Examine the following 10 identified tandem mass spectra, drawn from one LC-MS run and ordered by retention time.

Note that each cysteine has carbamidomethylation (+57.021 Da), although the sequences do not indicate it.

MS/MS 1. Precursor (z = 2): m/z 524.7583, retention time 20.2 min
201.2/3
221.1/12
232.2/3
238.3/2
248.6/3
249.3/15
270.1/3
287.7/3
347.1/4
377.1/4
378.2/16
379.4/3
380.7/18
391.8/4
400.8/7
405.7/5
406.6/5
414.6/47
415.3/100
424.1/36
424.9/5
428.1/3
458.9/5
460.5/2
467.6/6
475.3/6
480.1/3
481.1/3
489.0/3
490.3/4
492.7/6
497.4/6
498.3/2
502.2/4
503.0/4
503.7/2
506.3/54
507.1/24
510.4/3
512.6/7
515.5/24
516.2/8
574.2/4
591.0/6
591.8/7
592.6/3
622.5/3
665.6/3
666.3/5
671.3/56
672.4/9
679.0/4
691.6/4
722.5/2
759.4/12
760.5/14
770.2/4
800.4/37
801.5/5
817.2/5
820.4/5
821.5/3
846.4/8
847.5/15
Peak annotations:
671.3	y6
800.4	y7
378.2	b3
249.3	b2
221.1	a2
672.4	y6 M+1
846.4	a8
801.5	y7 M+1
347.1	y3
232.2	y2
379.4	b3 M+1
Peptide: TFEPVQDGR
Reliability: almost certain
Modified residues: none; Elemental formula: C45H69N13O16; Calculated monoisotopic mass: 1047.4985 Da; Matched intensity: 24%; Bond coverage: 4 of 8

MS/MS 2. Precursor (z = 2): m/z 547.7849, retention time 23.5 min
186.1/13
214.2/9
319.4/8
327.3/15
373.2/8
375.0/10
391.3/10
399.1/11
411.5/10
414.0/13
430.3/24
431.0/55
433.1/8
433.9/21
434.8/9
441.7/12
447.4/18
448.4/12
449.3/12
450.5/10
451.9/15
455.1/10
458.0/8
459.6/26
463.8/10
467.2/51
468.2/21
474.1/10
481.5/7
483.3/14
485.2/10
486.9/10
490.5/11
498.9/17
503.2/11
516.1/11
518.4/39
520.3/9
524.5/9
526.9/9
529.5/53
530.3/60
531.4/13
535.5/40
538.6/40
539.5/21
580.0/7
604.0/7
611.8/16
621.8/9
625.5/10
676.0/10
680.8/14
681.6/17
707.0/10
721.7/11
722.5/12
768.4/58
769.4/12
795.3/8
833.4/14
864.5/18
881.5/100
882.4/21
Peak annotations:
881.5	y8
768.4	y7
538.6	prec-H2O++
518.4	y5
882.4	y8 M+1
447.4	y4
681.6	y6
327.3	b3
833.4	b8
186.1	a2
769.4	y7 M+1
214.2	b2
319.4	y3
Peptide: NVLSYAQGSR
Reliability: almost certain
Modified residues: none; Elemental formula: C46H75N15O16; Calculated monoisotopic mass: 1093.5516 Da; Matched intensity: 31%; Bond coverage: 7 of 9

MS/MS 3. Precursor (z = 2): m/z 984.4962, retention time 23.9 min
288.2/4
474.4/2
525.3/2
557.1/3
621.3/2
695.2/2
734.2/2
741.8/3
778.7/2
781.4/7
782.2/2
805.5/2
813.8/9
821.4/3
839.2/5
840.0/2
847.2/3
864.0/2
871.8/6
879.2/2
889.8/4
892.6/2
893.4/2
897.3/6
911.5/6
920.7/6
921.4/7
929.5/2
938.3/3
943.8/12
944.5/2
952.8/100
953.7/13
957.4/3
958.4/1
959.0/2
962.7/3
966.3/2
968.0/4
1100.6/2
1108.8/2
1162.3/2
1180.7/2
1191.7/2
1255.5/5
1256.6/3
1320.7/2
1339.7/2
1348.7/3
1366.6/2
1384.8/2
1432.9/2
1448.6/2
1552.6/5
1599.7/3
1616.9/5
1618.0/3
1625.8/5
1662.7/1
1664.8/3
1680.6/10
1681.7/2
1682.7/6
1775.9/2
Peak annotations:
1680.6	b15
813.8	y14++
1255.5	y11
1625.8	y14
288.2	y2
957.4	b8-H2O
1256.6	y11 M+1
892.6	y8
1681.7	b15 M+1
474.4	y4
621.3	y5
1662.7	b15-H2O
Peptide: VKDIKEM[Oxidation]DTSALM[Oxidation]ADIR
Reliability: highly likely
Modified residues: oxidation on M7 and oxidation on M13; Elemental formula: C81H142N22O30S2; Calculated monoisotopic mass: 1966.9704 Da; Matched intensity: 15%; Bond coverage: 6 of 16

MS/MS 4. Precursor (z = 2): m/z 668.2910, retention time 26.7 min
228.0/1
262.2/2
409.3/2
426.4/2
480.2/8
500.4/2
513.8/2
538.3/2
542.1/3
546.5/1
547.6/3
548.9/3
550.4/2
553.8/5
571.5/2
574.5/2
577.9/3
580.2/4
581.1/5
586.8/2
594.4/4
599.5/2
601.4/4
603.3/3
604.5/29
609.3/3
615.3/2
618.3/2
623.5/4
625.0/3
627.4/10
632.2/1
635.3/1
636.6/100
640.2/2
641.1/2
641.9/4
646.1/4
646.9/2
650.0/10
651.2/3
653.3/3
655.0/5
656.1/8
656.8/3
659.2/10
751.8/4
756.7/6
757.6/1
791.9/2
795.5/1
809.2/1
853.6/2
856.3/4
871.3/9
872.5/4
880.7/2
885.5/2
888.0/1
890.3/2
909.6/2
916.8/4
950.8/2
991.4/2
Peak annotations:
659.2	prec-H2O++
871.3	y7
480.2	y4
580.2	b4
856.3	b6
872.5	y7 M+1
609.3	y5
409.3	y3
Peptide: [Acetyl]-M[Oxidation]M[Oxidation]KDFEAFSR
Reliability: highly likely
Modified residues: acetylation on the N-terminus, oxidation on M1 and oxidation on M2; Elemental formula: C57H86N14O19S2; Calculated monoisotopic mass: 1334.5635 Da; Matched intensity: 13%; Bond coverage: 5 of 9

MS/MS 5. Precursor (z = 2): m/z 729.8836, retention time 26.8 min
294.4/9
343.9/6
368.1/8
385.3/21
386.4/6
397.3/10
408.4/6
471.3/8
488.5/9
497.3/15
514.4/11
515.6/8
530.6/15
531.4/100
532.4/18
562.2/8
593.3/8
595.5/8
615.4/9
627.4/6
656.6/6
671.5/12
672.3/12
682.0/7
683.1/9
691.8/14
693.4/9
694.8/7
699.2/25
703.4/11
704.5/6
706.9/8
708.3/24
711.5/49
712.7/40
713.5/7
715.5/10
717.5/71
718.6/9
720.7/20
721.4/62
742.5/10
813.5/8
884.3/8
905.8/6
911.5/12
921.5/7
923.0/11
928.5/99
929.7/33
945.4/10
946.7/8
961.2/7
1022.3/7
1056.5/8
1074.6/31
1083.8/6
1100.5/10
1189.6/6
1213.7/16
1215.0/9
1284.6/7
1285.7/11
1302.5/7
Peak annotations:
531.4	y5
928.5	b8
717.5	y7
929.7	b8 M+1
1074.6	y10
385.3	b3
532.4	y5 M+1
1213.7	b11
497.3	b4-NH3
911.5	b8-NH3
514.4	b4 or y5-NH3
1285.7	y12-NH3
742.5	b6
945.4	y9
1100.5	b10
718.6	y7 M+1
595.5	y11++
813.5	b7
1189.6	y11
627.4	b5
386.4	b3 M+1
Peptide: RLDELDADTALAR
Reliability: almost certain
Modified residues: none; Elemental formula: C60H103N19O23; Calculated monoisotopic mass: 1457.7474 Da; Matched intensity: 49%; Bond coverage: 9 of 12

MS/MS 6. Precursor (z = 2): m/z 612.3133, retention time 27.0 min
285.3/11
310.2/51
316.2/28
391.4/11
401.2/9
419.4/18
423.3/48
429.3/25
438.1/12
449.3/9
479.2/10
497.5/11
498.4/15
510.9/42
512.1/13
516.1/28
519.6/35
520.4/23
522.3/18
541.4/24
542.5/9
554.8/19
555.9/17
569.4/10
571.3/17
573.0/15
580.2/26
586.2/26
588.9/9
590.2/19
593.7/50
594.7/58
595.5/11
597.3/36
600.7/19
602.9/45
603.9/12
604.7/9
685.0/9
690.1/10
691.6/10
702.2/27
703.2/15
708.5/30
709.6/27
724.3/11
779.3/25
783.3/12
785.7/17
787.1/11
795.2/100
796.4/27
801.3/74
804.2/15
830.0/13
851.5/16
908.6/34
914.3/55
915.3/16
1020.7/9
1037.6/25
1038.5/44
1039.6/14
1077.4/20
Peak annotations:
795.2	y7
801.3	b8
914.3	b9
310.2	y2
593.7	y5
423.3	y3
602.9	prec-H2O++
519.6	y9++
908.6	y8
708.5	y6
316.2	b3
516.1	b5
796.4	y7 M+1
702.2	b7
429.3	b4
1037.6	y9
1077.4	b10
522.3	y4
915.3	b9 M+1
703.2	b7 M+1
783.3	b8-H2O
401.2	a4
Peptide: GEELSDAVIYK
Reliability: almost certain
Modified residues: none; Elemental formula: C54H86N12O20; Calculated monoisotopic mass: 1222.6081 Da; Matched intensity: 51%; Bond coverage: 9 of 10

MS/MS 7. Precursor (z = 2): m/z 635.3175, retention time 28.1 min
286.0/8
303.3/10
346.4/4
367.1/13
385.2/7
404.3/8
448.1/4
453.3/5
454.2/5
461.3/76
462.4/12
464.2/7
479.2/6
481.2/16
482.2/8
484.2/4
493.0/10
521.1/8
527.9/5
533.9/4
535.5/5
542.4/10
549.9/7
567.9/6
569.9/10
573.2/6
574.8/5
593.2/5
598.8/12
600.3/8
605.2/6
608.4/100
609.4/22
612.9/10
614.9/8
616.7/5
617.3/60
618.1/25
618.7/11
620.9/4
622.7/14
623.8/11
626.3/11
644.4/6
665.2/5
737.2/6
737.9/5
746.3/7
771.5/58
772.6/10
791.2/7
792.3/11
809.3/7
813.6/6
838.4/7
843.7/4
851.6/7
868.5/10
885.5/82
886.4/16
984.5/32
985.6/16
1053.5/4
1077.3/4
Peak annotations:
608.4	y5
885.5	y7
461.3	y4
771.5	y6
984.5	y8
609.4	y5 M+1
886.4	y7 M+1
985.6	y8 M+1
481.2	b5-H2O
462.4	y4 M+1
626.3	prec-H2O++
493.0	y8++
303.3	y2
868.5	y7-NH3
772.6	y6 M+1
542.4	y9++
404.3	y3
385.2	b4
809.3	b7
644.4	b6-H2O
Peptide: EGVVNYFGTQR
Reliability: almost certain
Modified residues: none; Elemental formula: C56H84N16O18; Calculated monoisotopic mass: 1268.6149 Da; Matched intensity: 58%; Bond coverage: 8 of 10

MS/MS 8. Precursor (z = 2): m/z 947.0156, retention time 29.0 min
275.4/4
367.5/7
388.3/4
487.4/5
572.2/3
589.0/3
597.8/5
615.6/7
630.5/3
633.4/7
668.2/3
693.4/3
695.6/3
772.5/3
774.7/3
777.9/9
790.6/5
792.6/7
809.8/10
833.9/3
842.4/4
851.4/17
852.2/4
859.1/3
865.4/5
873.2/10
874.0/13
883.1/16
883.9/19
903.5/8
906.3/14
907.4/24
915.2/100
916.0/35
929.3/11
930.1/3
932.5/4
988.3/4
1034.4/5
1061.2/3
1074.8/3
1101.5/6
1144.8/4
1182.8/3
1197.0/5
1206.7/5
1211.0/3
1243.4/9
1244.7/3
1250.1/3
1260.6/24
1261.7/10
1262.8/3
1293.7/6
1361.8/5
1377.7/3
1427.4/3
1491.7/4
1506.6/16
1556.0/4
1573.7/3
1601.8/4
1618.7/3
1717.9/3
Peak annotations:
1260.6	y11
883.1	y15++
874.0	b15++ or y15-H2O++
809.8	b14++ or y14-H2O++
1261.7	y11 M+1
792.6	y7
633.4	b5
1101.5	b9
487.4	y4
1361.8	y12
1034.4	y9
388.3	y3
1601.8	b14-NH3
275.4	y2
842.4	b7-NH3
1491.7	y13-NH3
Peptide: KKQFTPEEISAM[Oxidation]VLQK
Reliability: almost certain
Modified residues: oxidation on M12; Elemental formula: C84H141N21O26S; Calculated monoisotopic mass: 1892.0077 Da; Matched intensity: 24%; Bond coverage: 8 of 15

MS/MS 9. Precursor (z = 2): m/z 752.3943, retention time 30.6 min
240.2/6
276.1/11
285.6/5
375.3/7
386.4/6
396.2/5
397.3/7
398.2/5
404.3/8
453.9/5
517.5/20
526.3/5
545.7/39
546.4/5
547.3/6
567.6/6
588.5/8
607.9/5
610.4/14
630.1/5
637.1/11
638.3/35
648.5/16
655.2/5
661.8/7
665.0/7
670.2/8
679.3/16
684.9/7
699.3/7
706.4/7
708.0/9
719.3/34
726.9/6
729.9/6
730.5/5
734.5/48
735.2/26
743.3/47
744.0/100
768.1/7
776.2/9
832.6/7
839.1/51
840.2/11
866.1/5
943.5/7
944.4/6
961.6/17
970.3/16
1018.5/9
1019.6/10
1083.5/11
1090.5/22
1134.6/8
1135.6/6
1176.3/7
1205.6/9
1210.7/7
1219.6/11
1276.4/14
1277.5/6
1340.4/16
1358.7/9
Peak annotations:
743.3	prec-H2O++
545.7	y9++
719.3	y6
1090.5	y9
517.5	y4
961.6	y8
679.3	b12++ or y12-H2O++
648.5	y5
970.3	b9-NH3
610.4	y10++
1083.5	b10-NH3
276.1	y2
1219.6	y10
1358.7	y12-NH3
404.3	y3
1210.7	b11-H2O
832.6	y7
943.5	y8-H2O
397.3	b4-NH3
526.3	b5-NH3
396.2	b4-H2O
655.2	b6-NH3
Peptide: QGVEEELAMLKEK
Reliability: almost certain
Modified residues: none; Elemental formula: C64H110N16O23S; Calculated monoisotopic mass: 1502.7650 Da; Matched intensity: 39%; Bond coverage: 9 of 12

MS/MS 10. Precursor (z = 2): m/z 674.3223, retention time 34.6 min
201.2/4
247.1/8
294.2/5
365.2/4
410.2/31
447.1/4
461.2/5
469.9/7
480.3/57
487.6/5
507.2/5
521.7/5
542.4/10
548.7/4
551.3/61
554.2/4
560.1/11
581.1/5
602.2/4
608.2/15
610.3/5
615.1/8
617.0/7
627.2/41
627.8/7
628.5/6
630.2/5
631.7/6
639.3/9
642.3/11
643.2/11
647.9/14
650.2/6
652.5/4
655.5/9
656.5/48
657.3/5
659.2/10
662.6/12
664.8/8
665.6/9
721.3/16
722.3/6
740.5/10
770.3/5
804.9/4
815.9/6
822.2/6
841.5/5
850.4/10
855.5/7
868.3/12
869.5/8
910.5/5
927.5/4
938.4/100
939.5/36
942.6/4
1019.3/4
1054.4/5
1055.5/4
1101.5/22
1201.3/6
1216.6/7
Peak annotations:
938.4	y8
551.3	y9++
480.3	y4
627.2	y5
939.5	y8 M+1
410.2	b3
1101.5	y9
721.3	b6
608.2	b5
868.3	b7
850.4	b7-H2O
542.4	y9-H2O++
740.5	y6
665.6	prec-H2O++
869.5	b7 M+1
247.1	b2
1216.6	y10
469.9	y8++
1201.3	b10
1054.4	b9
294.2	y2
507.2	b4
610.3	y5-NH3
841.5	y7
927.5	a8
1055.5	b9 M+1
Peptide: MDYPTLFSVM[Oxidation]K
Reliability: almost certain
Modified residues: oxidation on M10; Elemental formula: C61H94N12O18S2; Calculated monoisotopic mass: 1346.6250 Da; Matched intensity: 64%; Bond coverage: 9 of 10

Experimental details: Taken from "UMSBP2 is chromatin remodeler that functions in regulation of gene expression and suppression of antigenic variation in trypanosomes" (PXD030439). Source organism: Trypanosoma brucei. The study examines whether the Trypanosoma brucei zinc-finger protein UMSBP2 acts as a chromatin remodeler. Proteins binding UMSBP2 were captured from cell lysate on an affinity column carrying UMSBP2, eluted with high salt, separated by SDS-PAGE, and gel bands were identified by LC-MS/MS. Sample details: material: cell lysate; treatment: affinity pull-down with TbUMSBP2 bait; extract: high-salt eluate, SDS-PAGE gel band, tryptic digest. Proteins were subjected to digestion with trypsin. Spectra were recorded on LTQ Orbitrap using CID fragmentation. MS2 resolution: low (0.5 m/z tolerance).